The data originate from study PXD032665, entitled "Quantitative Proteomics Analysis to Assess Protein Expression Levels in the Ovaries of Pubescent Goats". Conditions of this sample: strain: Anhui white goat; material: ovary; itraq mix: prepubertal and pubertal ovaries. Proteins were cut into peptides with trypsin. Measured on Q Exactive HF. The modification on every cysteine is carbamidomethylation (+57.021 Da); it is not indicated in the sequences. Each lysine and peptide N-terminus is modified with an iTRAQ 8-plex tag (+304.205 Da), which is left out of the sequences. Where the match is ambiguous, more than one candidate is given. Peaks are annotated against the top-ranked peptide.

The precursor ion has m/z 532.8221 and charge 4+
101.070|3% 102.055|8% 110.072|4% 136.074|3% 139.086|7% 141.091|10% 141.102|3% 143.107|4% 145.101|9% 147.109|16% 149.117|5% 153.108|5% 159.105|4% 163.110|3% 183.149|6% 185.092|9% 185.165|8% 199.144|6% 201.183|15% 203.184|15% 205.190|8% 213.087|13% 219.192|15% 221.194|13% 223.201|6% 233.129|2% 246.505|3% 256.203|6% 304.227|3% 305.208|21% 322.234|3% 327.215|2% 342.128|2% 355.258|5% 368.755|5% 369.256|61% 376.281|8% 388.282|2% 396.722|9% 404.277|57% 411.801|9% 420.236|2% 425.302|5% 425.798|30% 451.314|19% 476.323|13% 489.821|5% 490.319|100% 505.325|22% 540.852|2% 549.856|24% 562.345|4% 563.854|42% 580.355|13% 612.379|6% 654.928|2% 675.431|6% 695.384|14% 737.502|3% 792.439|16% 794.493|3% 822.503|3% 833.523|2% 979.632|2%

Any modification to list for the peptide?
No, nothing to report.

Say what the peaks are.
451.314 = y1 +K | 580.355 = y2 +E | 695.384 = y3 +D | 792.439 = y4 +P | 396.722 = y4++ | 737.502 = b1 +K | 369.256 = b1++ | 425.798 = b2++ +I | 979.632 = b3 +E | 490.319 = b3++ | 563.854 = b4++ +F | 612.379 = b5++ +P | 562.345 = y2-H2O | 185.092 = internal PD-CO | 213.087 = internal PD | 342.128 = internal PDE | 102.055 = imm(E) | 305.208 = cleaved tag

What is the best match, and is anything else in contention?
KIEFPLPDEK
How sure: 99%
Runners-up: none in contention

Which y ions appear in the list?
y1, y2, y3 and y4.

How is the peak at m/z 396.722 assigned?
Peak m/z 396.722 -> y4++: the last 4 residues (PDEK), charge 2+.

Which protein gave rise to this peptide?
26S proteasome regulatory subunit 4 (PSMC1, A0A452EY56), residues 350 to 359 (other genes whose proteins hold it: 1).

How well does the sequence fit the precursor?
The deviation from the calculated m/z of 532.8250 is -5.4 ppm.